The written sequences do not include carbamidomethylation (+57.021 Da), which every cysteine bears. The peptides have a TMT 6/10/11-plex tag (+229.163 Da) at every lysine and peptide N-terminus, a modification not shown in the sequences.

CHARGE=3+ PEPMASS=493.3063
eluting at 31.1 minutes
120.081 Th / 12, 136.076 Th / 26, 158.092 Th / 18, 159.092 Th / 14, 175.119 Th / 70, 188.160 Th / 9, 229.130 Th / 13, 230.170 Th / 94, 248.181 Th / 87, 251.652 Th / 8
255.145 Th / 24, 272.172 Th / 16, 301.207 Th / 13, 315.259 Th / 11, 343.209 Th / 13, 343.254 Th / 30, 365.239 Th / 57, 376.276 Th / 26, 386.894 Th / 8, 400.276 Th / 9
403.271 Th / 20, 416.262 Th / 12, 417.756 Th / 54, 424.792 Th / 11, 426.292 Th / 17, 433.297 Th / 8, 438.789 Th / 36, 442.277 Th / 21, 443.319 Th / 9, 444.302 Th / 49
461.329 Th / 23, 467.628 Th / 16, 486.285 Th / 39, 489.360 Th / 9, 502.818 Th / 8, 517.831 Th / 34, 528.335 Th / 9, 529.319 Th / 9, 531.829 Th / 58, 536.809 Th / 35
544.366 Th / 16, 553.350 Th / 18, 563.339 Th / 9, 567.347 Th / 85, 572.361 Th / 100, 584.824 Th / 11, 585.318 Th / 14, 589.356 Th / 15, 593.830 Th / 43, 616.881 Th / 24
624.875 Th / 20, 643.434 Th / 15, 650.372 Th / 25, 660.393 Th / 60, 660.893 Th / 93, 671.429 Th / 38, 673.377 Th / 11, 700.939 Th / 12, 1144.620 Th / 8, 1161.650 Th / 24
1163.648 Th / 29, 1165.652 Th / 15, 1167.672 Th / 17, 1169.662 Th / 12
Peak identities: 120.081 is imm. F, 158.092 is y1-NH3, 159.092 is imm. W, 175.119 is y1, 229.130 is y2-NH3, 230.170 is cleaved tag, 301.207 is b1, 403.271 is b3++, 416.262 is y4, 438.789 is b4++, 531.829 is b5++, 567.347 is b6++, 585.318 is y5-NH3, 589.356 is y8++, 616.881 is b7++, 673.377 is y6
Matches:
1. AFKAWAVAR [confident, 99%]
Modified residues: only the fixed ones
Elemental formula: C65[13C]8H114N16[15N]2O14
Monoisotopic mass: 1476.8971 Da
Precursor error: -0.0 ppm
Share of listed intensity explained: 29%
Cleavages seen: 7 of 8
Order not fixed by the main ion series: F2-K3

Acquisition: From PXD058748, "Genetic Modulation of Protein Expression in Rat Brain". Sample origin: Rattus norvegicus. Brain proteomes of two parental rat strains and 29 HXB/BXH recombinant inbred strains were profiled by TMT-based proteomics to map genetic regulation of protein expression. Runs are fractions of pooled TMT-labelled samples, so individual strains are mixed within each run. Conditions of this sample: material: whole brain. Proteins were proteolysed with trypsin. Recorded with HCD fragmentation (instrument: Orbitrap Fusion).